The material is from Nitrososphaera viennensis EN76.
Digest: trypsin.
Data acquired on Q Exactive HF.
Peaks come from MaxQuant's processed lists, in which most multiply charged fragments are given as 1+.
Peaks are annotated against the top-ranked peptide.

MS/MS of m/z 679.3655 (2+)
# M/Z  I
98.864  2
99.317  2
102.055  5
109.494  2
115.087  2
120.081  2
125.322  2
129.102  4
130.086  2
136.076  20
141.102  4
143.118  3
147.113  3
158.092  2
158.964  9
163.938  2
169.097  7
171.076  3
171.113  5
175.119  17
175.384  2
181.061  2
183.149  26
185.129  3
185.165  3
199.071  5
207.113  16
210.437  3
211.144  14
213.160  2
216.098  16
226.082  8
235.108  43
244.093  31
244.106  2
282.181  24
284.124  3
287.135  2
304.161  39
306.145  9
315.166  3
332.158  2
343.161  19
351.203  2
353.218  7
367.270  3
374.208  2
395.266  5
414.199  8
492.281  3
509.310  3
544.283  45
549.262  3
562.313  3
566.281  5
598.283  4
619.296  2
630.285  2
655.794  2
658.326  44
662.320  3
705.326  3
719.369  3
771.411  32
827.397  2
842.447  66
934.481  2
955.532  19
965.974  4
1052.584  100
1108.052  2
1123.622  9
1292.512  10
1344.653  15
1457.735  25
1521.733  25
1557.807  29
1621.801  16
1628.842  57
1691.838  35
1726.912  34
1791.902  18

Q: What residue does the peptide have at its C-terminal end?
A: Arginine, written R.

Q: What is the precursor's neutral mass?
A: 1356.716 Da, the result of (m/z minus 1.00728) times 2.

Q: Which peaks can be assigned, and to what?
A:
175.12	y1 +R
544.28	y5
658.33	y6 +N
771.41	y7 +L
842.45	y8 +A
955.53	y9 +I
1052.58	y10 +P
1123.62	y11 +A
562.31	y11^2
235.11	b2 +YA
306.15	b3 +A
158.09	y1-NH3
207.11	a2
141.10	int(AP-CO)
169.10	int(AP)
183.15	int(PI-CO)
185.13	int(IA)
211.14	int(PI)
216.10	int(NT)
282.18	int(API)
353.22	int(AAPI)
395.27	int(PIAL)
509.31	int(PIALN)
136.08	immonium Y

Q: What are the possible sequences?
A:
- YAAPIALNPNTGR [0.99]

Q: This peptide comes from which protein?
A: YncE family protein (NVIE_005990, A0A060HGV4), residues 146 to 158.

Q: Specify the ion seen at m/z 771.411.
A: m/z 771.411: y7, the last 7 residues (LNPNTGR), charge 1+.

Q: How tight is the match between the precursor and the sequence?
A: The calculated m/z equals 679.3648; accordingly, the error equals +1.1 ppm.

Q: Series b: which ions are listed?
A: b2 and b3.